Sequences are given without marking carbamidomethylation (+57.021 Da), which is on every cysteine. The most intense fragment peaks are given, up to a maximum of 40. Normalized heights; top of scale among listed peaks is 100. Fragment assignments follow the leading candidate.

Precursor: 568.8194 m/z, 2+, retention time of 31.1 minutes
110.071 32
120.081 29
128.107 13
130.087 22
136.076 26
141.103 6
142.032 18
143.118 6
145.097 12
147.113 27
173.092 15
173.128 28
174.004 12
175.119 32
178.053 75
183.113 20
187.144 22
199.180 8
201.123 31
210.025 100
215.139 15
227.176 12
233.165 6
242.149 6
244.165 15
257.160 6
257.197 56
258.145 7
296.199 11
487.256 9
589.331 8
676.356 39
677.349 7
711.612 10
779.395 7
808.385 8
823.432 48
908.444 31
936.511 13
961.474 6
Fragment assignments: y7 823.432, y6 676.356, b2 201.123, imm(F) 120.081, a2 173.128, y1 147.113, y1-17 130.087, b2-18 183.113, y8 936.511, b3-18 296.199, y5 589.331, y2-17 258.145, y2-18 257.160
Possible sequences:
- VTLFSSNLQK, probability 0.99
Calculated monoisotopic mass: 1135.6237 Da
Precursor error: +0.5 ppm
Bond coverage: 5 of 9
Source protein: Glyoxalase domain-containing protein 4 (552722, A0A7M7R9K2)
Residues: 141-150
Measured neutral mass: 1135.624 Da

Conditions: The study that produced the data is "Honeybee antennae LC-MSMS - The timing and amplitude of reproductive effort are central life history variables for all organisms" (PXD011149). The specimen is from Apis mellifera. Enzyme: trypsin. The instrument was Q Exactive.